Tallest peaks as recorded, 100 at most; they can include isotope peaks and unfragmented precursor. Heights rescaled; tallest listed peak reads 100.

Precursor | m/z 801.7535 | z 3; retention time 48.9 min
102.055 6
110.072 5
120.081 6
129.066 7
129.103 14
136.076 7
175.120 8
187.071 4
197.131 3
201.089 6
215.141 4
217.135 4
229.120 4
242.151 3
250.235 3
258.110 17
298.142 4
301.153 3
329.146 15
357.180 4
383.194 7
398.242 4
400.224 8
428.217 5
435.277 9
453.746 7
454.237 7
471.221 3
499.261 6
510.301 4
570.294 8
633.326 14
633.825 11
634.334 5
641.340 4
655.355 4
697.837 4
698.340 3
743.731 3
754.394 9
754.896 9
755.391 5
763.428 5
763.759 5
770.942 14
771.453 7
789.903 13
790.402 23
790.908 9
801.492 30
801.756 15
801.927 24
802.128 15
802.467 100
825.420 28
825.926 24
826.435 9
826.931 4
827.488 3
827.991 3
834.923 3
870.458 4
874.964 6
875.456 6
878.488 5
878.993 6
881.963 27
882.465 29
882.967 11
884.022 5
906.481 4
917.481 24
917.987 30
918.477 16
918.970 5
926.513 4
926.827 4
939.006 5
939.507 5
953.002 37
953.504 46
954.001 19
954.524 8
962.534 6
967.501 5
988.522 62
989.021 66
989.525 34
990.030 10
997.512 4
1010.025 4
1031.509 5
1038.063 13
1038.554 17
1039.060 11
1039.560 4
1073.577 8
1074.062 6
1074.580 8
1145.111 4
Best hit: AGEAVAAALAALEPFDERADFLR, 99%
Modified residues: none
Chemical formula: C107H167N29O34
Error: +6.5 ppm
Bonds covered: 15 of 22
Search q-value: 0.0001
Precursor neutral mass: 2402.239 Da
Order taken from the database: A1-G2, P14-D16, E17-D20, F21-L22
Ions assigned:
  102.06 E immonium
  120.08 F immonium
  129.07 b2
  175.12 y1
  187.07 internal-GE
  201.09 internal-EA
  242.15 internal-AVA
  258.11 b3
  301.15 a4
  329.15 b4
  357.18 internal-GEAV
  400.22 a5
  428.22 b5
  435.28 y3
  453.75 y7++
  499.26 b6
  570.29 b7
  633.33 y10++
  633.83 y10++ isotope
  641.34 b8
  697.84 y11++
  698.34 y11++ isotope
  754.39 y12++
  754.90 y12++ isotope
  789.90 y13++
  790.40 y13++ isotope
  790.91 y13++ 2nd isotope
  801.76 p+++
  825.42 y14++
  825.93 y14++ isotope
  826.44 y14++ 2nd isotope
  826.93 y14++ 3rd isotope
  878.49 b11-H2O
  881.96 y15++
  882.47 y15++ isotope
  882.97 y15++ 2nd isotope
  906.48 y7
  917.48 y16++
  917.99 y16++ isotope
  953.00 y17++
  953.50 y17++ isotope
  954.00 y17++ 2nd isotope
  988.52 y18++
  989.02 y18++ isotope
  989.53 y18++ 2nd isotope
  990.03 y18++ 3rd isotope
  1038.06 y19++
  1073.58 y20++

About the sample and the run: Taxonomy: Desulfofundulus sp. TPOSR. Sample details: strain: TPOSR (DSM 110707); genome: GCF_011393055.1; material: cells; treatment: lactate (20 mM) as electron donor; time: mid-exponential phase. The protease here was trypsin. Fragmentation by HCD; spectra measured on Orbitrap Exploris 480.